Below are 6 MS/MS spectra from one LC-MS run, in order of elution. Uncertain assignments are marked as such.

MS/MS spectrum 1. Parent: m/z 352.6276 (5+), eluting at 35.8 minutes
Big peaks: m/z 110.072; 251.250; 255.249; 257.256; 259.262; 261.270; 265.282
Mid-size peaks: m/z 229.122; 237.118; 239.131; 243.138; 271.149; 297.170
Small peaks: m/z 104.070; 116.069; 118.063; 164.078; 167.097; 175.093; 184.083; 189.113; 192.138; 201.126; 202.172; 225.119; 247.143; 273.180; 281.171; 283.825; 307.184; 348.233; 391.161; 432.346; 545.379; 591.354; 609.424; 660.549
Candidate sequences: no confident match

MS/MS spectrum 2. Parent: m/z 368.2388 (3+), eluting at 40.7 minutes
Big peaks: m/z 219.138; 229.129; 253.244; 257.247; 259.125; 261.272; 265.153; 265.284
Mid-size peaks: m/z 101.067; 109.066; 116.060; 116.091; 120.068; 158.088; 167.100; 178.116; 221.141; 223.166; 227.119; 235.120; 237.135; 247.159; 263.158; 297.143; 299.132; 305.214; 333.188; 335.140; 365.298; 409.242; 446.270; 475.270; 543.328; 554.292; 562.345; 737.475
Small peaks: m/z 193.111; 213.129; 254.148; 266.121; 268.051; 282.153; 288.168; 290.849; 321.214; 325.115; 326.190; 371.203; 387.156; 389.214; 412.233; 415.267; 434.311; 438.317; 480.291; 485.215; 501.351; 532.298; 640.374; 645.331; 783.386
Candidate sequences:
#1 (+304.21)-VRPLSAR (25%)
What each peak is: y3 333.188; y3++ 167.100; y4 446.270; y5 543.328; y2-NH3 229.129; y5-H2O++ 263.158; cleaved tag 305.214

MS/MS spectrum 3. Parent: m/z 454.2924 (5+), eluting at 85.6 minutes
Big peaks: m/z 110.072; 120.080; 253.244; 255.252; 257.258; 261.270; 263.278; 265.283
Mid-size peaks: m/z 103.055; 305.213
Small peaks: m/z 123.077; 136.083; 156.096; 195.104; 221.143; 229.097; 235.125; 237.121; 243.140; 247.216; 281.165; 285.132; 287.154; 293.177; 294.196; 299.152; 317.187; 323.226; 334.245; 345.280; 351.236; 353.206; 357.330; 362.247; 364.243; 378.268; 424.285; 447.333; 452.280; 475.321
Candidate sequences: no reliable match

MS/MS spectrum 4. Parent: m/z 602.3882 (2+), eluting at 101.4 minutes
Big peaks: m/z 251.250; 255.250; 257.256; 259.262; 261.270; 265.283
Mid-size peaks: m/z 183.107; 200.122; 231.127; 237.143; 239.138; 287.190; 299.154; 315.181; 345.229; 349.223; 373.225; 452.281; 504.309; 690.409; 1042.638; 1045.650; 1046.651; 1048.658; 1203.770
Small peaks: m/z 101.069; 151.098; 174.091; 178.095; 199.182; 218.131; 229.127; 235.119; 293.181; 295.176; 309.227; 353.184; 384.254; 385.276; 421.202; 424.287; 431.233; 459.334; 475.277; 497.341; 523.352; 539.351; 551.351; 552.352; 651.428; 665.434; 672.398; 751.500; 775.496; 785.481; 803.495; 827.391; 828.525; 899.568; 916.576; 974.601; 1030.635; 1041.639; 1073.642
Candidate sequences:
#1 (+304.21)-AQVSLLIR (75%)
What each peak is: y7 828.525; b2 504.309; b4 690.409; b5 803.495; b6 916.576; y4-NH3 497.341; b4-H2O 672.398; b5-H2O 785.481; a5 775.496; precursor 1203.770

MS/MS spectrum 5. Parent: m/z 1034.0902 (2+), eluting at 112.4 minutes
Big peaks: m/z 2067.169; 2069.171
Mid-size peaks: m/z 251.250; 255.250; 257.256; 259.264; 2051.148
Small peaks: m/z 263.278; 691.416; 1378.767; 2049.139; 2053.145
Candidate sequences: no confident match

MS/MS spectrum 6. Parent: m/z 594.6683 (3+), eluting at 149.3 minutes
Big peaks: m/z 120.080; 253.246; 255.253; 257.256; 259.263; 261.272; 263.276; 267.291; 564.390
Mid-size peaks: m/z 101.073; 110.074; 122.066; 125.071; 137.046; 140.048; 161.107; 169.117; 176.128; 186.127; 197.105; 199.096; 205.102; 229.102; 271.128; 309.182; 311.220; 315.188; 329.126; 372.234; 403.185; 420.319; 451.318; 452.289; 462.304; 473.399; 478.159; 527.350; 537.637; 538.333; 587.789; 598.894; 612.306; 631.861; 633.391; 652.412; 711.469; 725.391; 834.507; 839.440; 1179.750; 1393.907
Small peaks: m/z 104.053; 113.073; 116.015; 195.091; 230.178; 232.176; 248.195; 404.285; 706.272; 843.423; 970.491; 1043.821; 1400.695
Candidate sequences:
#1 (+304.21)-FLC(+57.02)NMTFLK(+304.21) (70%)
What each peak is: y1 451.318; y3 711.469; b1 452.289; b3 725.391; b4 839.440; b5 970.491; Imm-M 104.053; Imm-F 120.080

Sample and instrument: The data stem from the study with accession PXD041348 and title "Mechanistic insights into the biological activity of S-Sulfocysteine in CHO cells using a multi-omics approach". Organism(s): Cricetulus griseus. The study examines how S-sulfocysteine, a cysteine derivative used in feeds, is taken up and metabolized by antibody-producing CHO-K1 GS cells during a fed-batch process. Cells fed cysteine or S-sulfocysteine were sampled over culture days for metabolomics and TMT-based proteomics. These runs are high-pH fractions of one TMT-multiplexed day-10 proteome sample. Peptides were generated by digestion with trypsin. MS/MS acquired on timsTOF Pro.